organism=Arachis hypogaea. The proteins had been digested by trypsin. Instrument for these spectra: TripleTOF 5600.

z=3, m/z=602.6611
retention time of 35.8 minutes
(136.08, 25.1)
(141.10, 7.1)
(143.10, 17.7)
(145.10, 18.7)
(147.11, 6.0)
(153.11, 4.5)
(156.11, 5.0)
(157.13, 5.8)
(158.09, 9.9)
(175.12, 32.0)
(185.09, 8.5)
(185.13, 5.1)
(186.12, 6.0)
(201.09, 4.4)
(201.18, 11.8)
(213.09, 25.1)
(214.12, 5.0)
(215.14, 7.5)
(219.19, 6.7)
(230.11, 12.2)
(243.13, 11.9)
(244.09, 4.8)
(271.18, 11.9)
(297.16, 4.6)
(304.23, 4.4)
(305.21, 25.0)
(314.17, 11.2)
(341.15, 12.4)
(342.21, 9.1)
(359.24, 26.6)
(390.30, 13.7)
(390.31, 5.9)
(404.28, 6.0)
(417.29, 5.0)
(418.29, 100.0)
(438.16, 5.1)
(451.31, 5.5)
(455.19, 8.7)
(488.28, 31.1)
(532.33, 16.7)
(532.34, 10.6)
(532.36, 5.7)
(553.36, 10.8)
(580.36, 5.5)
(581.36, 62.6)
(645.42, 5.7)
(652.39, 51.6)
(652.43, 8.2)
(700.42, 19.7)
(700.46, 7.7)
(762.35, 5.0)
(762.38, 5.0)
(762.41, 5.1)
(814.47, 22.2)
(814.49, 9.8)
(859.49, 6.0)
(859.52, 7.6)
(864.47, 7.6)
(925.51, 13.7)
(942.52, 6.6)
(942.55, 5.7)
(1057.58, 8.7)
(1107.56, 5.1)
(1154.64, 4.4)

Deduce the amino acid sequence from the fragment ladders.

From precursor m/z 602.6611 and charge 3+, the neutral mass comes to 1804.961 Da.

Reading from the C-terminal end, the y series starts at water plus a proton (19.018):
y1 175.12: +156.10 = R
y3 359.24: +184.12 = a gap that could be A + L/I
y4 488.28: +129.04 = E
y6 700.42: +212.14 = a gap that could be L/I + V
y7 814.47: +114.05 = N
y8 942.55: +128.08 = Q
y9 1057.58: +115.03 = D
y10 1154.64: +97.06 = P
Last y ion to MH+: 651.33 = a gap, left open

b series from the N-terminal end, starting value H+ (1.007):
b1 418.29: +417.28 = L/I with the terminal +304.21
b2 581.36: +163.07 = Y
b3 652.39: +71.03 = A
b5 864.47: +212.08 = a gap that could be D + P

Result: [+304.2054]-LYAPDQN<212.14>E<184.12>R, incomplete where a mass is shown. Each L may be isoleucine.

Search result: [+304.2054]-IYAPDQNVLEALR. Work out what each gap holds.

212.14 = VL (calculated 212.152)
184.12 = AL (calculated 184.121)
Peptide mass: 1804.999 Da (calculated).

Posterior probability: 99%
Interpreted peaks: [(175.12, "y1"), (359.24, "y3"), (488.28, "y4"), (700.42, "y6"), (814.47, "y7"), (942.55, "y8"), (1057.58, "y9"), (1154.64, "y10"), (418.29, "b1"), (581.36, "b2"), (652.39, "b3"), (864.47, "b5"), (158.09, "y1-NH3"), (271.18, "y2-NH3"), (342.21, "y3-NH3"), (925.51, "y8-NH3"), (390.30, "a1"), (553.36, "a2"), (157.13, "internal AL-CO"), (185.13, "internal AL"), (186.12, "internal NV-CO"), (213.09, "internal PD"), (214.12, "internal NV"), (243.13, "internal LE"), (244.09, "internal DQ"), (314.17, "internal LEA"), (341.15, "internal PDQ"), (455.19, "internal PDQN"), (136.08, "immonium Y"), (305.21, "cleaved tag")]